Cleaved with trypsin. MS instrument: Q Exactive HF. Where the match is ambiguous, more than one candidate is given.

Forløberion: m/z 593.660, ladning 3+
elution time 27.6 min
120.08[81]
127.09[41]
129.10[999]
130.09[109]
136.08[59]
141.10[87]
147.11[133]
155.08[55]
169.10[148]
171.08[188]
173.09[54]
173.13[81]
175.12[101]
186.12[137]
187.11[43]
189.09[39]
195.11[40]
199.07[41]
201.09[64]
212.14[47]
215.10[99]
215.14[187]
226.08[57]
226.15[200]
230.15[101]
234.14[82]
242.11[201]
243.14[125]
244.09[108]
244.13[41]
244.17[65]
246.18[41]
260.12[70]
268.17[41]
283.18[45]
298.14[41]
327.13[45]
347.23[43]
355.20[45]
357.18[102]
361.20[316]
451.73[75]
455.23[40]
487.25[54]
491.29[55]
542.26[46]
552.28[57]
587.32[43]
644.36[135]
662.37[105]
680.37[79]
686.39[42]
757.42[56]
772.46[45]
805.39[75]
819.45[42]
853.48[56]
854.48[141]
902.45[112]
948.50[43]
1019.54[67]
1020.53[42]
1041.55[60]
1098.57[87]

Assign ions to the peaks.
147.11 -> y1, 246.18 -> y2, 347.23 -> y3, 644.36 -> y6, 772.46 -> y7, 1041.55 -> y10, 1098.57 -> y11, 662.37 -> y13^2+, 357.18 -> b3, 129.10 -> y1-H2O, 130.09 -> y1-NH3, 361.20 -> b7-NH3^2+, 215.14 -> a2, 283.18 -> PKG internal, 298.14 -> PAE internal, 327.13 -> GPGD internal, 552.28 -> PKGPGD internal

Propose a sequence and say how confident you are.
  IENVPKGPGDKPAETVK (firm)